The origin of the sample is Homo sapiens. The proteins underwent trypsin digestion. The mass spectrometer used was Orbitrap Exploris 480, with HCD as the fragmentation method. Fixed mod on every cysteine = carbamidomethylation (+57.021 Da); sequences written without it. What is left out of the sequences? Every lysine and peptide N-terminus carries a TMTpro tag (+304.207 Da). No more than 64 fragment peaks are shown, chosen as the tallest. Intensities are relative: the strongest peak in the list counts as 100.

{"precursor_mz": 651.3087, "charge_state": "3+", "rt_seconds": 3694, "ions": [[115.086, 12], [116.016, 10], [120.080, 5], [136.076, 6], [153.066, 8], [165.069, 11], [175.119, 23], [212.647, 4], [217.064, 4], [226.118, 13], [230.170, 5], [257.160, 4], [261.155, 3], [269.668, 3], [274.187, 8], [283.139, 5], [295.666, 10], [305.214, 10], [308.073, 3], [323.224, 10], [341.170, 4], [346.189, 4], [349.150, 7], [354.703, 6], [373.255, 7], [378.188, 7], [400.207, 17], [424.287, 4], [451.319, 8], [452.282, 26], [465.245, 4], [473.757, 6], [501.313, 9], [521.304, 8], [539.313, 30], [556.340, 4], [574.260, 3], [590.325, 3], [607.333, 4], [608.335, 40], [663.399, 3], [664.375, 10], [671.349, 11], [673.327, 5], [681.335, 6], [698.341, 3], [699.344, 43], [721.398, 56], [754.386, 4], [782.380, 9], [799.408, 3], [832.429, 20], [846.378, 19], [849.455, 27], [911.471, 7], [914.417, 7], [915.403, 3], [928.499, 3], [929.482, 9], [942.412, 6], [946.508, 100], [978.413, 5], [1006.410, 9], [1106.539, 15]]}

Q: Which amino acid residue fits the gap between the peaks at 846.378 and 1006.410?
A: Observed difference: 160.032. Matching residue: cysteine (C) with carbamidomethylation. Residue mass: 160.031.

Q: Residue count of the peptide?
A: It has 13 residues.

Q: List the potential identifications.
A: FSCM[Oxidation]CPQGYQVVR, 99%

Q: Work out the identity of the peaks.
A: {"imm(F)": 120.08, "imm(Y)": 136.08, "y1": 175.12, "PQ internal": 226.12, "y2-NH3": 257.16, "y2": 274.19, "PQG internal": 283.14, "tag ion": 305.21, "CM[Oxidation] internal": 308.07, "QGY internal": 349.15, "y3": 373.26, "a1": 424.29, "b1": 452.28, "y8-NH3^2": 465.25, "y8^2": 473.76, "y4": 501.31, "b2-H2O": 521.30, "b2": 539.31, "PQGYQ internal": 574.26, "y5": 664.38, "a3": 671.35, "PQGYQV internal": 673.33, "b3-H2O": 681.34, "b3": 699.34, "y6": 721.40, "b4-CH4SO": 782.38, "y7-NH3": 832.43, "b4": 846.38, "y7": 849.46, "y8-NH3": 929.48, "b5-CH4SO": 942.41, "y8": 946.51, "a5": 978.41, "b5": 1006.41, "y9": 1106.54}

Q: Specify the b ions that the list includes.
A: b1, b2, b3, b4 and b5.

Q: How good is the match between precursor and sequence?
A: Since the calculated m/z is 651.3098, the error works out to -1.7 ppm.

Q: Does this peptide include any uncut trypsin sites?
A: None.